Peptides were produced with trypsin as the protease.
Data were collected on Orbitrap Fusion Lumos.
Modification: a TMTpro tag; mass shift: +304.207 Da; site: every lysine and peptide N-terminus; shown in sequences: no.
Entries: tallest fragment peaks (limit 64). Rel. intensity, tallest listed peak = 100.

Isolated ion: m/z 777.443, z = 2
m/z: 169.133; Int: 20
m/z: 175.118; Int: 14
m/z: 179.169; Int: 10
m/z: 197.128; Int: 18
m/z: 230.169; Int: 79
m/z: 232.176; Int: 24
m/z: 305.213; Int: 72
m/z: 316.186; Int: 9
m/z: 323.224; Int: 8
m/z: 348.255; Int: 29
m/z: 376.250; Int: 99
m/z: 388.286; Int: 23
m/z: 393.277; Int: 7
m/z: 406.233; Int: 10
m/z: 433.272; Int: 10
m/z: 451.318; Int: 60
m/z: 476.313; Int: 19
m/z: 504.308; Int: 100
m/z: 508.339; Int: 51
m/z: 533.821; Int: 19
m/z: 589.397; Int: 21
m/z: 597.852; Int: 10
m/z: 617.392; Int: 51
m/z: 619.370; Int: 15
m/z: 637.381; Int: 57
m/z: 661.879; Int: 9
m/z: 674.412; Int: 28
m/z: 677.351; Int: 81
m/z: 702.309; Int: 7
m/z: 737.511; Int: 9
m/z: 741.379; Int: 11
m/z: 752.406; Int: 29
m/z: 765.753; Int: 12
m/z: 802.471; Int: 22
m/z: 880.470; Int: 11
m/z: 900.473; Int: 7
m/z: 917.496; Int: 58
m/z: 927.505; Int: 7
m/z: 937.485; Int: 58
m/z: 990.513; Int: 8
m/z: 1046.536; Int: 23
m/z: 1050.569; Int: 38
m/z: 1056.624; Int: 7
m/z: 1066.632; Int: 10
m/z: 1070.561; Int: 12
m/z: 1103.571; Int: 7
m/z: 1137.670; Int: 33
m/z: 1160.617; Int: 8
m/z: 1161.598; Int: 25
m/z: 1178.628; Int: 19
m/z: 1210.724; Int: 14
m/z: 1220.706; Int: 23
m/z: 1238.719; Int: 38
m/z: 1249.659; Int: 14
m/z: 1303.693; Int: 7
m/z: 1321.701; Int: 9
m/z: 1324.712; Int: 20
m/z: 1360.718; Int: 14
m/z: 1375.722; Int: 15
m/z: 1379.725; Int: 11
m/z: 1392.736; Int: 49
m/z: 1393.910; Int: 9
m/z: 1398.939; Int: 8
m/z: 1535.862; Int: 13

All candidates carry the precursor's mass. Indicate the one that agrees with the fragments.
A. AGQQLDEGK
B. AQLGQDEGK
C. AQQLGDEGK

The answer is B.

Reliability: 99%
Marked peaks:
451.32: y1+ +K
508.34: y2+ +G
637.38: y3+ +E
752.41: y4+ +D
880.47: y5+ +Q
937.49: y6+ +G
1050.57: y7+ +L
1178.63: y8+ +Q
376.25: b1+ +A
504.31: b2+ +Q
617.39: b3+ +L
674.41: b4+ +G
802.47: b5+ +Q
917.50: b6+ +D
1046.54: b7+ +E
619.37: y3-H2O+
1160.62: y8-H2O+
1161.60: y8-NH3+
900.47: b6-NH3+
348.26: a1+
476.31: a2+
589.40: a3+
305.21: whole tag